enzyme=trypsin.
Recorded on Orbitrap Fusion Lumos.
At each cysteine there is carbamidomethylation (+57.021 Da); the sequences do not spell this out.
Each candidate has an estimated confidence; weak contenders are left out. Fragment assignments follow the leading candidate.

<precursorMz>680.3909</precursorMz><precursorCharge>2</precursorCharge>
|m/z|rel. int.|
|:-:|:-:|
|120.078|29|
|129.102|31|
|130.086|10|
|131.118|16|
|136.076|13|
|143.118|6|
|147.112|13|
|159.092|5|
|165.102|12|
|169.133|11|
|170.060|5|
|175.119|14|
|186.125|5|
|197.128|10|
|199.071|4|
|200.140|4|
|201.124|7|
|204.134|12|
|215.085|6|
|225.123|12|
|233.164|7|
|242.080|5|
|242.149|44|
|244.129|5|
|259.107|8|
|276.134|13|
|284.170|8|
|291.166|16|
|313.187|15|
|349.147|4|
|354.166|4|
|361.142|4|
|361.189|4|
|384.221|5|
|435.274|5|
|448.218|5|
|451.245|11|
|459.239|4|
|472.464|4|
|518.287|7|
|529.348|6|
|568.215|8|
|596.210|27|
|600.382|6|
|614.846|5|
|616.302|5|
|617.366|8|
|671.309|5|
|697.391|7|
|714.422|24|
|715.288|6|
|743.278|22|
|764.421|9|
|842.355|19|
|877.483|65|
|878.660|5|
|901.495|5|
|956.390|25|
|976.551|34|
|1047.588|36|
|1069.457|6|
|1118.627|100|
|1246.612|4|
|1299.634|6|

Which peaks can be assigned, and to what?
175.119: y1
529.348: y5
600.382: y6
714.422: y7
877.483: y8
976.551: y9
1047.588: y10
1118.627: y11
242.149: b2
313.187: b3
384.221: b4
697.391: y7-NH3
225.123: b2-NH3
349.147: YNA internal
448.218: AVYN internal
136.076: imm(Y)

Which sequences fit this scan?
LQAAVYNAVLAAR
Estimated confidence: 99%
Other contenders: nothing close

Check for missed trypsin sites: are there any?
None were missed.

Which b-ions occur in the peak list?
b2, b3 and b4.

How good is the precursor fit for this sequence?
Computed m/z 680.3908, giving +0.2 ppm error.